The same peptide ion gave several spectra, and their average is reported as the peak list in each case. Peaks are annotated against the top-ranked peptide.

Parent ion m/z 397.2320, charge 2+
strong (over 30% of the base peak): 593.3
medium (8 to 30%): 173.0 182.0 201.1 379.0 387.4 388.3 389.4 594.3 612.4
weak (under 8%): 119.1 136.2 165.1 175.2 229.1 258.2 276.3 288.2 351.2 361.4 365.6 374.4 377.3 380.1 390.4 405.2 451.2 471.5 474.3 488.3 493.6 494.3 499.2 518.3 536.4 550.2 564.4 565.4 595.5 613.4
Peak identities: 173.0 (a2); 201.1 (b2); 276.3 (y2); 377.3 (a4); 387.4 (b4-H2O); 388.3 (prec-H2O++); 405.2 (b4); 536.4 (y4); 593.3 (y5); 594.3 (y5 isotope)
Top hit: SLGFLTR 98%
Monoisotopic mass: 792.4494 Da; Protein's organism: Schizosaccharomyces pombe; Residues whose order the peaks leave open: S1-L2, T6-R7

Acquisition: Species: Schizosaccharomyces pombe. The experiment used CID for fragmentation. Fragment m/z values are accurate only to about 0.5.